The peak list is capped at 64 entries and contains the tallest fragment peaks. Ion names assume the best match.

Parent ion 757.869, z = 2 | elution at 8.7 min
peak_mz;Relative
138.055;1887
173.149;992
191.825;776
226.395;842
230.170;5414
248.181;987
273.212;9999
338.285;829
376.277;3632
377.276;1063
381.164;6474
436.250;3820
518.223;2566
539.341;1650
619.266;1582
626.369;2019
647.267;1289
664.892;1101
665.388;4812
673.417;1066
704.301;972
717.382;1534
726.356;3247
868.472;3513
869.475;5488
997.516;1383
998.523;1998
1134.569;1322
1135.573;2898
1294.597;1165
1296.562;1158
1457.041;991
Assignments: y1 at 376.277 | y2 at 539.341 | y3 at 626.369 | y6 at 868.472 | y7 at 997.516 | y8 at 1134.569 | b1 at 381.164 | b2 at 518.223 | b3 at 647.267 | a3 at 619.266 | cleaved tag at 230.170
Possible identities:
1) [TMT6plex]-C[Trioxidation]HEGGQSYK[TMT6plex] (very likely)
PTMs: a TMT 6/10/11-plex tag on the N-terminus, trioxidation on C1 and a TMT 6/10/11-plex tag on K9; Monoisotopic mass: 1513.7237 Da; Explained intensity: 39%; Bond coverage: 6 of 8; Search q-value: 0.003; From protein: Fibronectin (FN1, P02751); Protein positions: 141-149; Species: Homo sapiens; Measured neutral mass: 1513.723 Da; Order not fixed by the main ion series: G4-Q6

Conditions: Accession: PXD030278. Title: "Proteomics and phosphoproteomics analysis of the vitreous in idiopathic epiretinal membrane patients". Taxon: Homo sapiens. Sample conditions: material: vitreous humor. Proteolytic enzyme: trypsin. Tandem mass spectra were obtained on Orbitrap Exploris 480 by means of HCD fragmentation.